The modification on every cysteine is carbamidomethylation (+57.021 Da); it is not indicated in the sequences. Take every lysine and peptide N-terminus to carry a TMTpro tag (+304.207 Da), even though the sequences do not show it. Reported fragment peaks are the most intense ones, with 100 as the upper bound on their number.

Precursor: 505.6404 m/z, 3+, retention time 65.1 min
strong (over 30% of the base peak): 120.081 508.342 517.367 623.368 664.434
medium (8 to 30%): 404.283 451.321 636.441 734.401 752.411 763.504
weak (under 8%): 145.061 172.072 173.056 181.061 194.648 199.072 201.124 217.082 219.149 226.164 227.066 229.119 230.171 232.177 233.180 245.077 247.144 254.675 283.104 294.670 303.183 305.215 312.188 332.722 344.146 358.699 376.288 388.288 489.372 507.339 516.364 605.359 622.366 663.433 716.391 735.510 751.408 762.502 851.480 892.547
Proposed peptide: VLFVEDGK 99%
Modifications: only the fixed ones
Precursor mass error: -0.5 ppm
Share of listed intensity explained: 92%
Neutral mass: 1513.899 Da
Cleavage: one end was not made by the enzyme
Residues the ladder does not order: none
Annotation: 451.321 y1 | 226.164 y1(2+) | 508.342 y2 | 254.675 y2(2+) | 623.368 y3 | 312.188 y3(2+) | 752.411 y4 | 851.480 y5 | 404.283 b1 | 517.367 b2 | 664.434 b3 | 763.504 b4 | 892.547 b5 | 605.359 y3-H2O | 303.183 y3-H2O(2+) | 734.401 y4-H2O | 376.288 a1 | 489.372 a2 | 636.441 a3 | 735.510 a4 | 145.061 internal DG-CO | 173.056 internal DG | 201.124 internal VE-CO | 217.082 internal ED-CO | 219.149 internal FV-CO | 227.066 internal ED-H2O | 229.119 internal VE | 245.077 internal ED | 247.144 internal FV | 344.146 internal VED | 120.081 imm F | 305.215 intact tag

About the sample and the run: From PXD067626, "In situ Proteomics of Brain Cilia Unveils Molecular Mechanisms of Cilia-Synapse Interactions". Organism(s): Mus musculus. The sample: extract: streptavidin-enriched biotinylated proteins; fraction: fraction 7. Protease used: trypsin. Fragmentation technique: HCD.